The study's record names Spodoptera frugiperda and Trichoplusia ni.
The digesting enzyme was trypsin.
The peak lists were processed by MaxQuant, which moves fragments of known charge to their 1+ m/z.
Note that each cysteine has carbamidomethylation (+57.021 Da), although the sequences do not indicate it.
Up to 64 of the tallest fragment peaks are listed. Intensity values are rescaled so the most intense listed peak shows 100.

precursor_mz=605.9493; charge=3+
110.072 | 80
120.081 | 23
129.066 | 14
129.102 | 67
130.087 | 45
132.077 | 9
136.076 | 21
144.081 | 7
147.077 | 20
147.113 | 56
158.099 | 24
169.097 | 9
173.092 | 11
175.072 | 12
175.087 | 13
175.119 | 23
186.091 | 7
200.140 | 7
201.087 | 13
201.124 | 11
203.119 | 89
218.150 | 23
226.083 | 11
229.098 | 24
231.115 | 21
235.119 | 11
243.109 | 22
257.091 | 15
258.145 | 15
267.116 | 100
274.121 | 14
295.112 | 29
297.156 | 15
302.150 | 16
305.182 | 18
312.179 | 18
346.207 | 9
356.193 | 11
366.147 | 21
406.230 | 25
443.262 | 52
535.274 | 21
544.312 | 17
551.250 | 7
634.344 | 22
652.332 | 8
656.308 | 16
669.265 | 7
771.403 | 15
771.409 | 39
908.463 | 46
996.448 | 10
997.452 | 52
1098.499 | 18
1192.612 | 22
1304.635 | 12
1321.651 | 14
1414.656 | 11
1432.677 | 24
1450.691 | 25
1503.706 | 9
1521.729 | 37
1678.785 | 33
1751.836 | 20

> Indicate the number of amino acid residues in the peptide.
It contains 16 residues.

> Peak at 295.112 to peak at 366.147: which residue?
Spacing 71.035 -> alanine (A), residue mass 71.037.

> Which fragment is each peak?
| m/z | ion |
|---|---|
| 147.113 | y1 +K |
| 218.150 | y2 +A |
| 305.182 | y3 +S |
| 406.230 | y4 +T |
| 535.274 | y5 +E |
| 634.344 | y6 +V |
| 771.403 | y7 +H |
| 908.463 | y8 +H |
| 1192.612 | y11 +NGL |
| 1321.651 | y12 +E |
| 1450.691 | y13 +E |
| 1521.729 | y14 +A |
| 295.112 | b2 +M[Oxidation]F |
| 366.147 | b3 +A |
| 129.102 | y1-H2O |
| 130.087 | y1-NH3 |
| 200.140 | y2-H2O |
| 201.124 | y2-NH3 |
| 1304.635 | y12-NH3 |
| 652.332 | y12-H2O^2 |
| 1432.677 | y13-H2O |
| 1503.706 | y14-H2O |
| 231.115 | b2-CH4SO |
| 302.150 | b3-CH4SO |
| 267.116 | a2 |
| 173.092 | internal AE-CO |
| 201.087 | internal AE |
| 110.072 | imm. H |
| 120.081 | imm. F |

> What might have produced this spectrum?
M[Oxidation]FAEENGLHHVETSAK
Assignment confidence: 99%

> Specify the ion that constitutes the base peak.
Ion: a2. m/z: 267.116. Corresponds to the first 2 residues (MF), charge 1+, minus CO.